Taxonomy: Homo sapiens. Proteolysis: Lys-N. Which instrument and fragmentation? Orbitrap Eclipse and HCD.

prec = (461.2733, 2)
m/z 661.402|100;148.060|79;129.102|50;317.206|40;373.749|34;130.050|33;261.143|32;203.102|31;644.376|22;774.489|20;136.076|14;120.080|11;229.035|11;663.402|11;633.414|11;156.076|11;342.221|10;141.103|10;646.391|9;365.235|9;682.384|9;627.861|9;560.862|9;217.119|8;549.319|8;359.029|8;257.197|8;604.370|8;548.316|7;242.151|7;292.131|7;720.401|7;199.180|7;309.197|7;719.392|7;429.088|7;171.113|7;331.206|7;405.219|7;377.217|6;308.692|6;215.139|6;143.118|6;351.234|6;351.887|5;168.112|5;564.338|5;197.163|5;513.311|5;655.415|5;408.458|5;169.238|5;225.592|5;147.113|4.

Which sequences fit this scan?
  KKYAGLLE (95%)

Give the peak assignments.
y1-H2O: 130.050
immonium Y: 136.076
internal-GL-CO: 143.118
y1: 148.060
internal-GL: 171.113
internal-AGL: 242.151
b2: 257.197
y2: 261.143
internal-YAG: 292.131
b6^2: 331.206
b5: 548.316
b6-NH3: 644.376
b6: 661.402
b7: 774.489

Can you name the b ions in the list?
b2, b5, b6 and b7.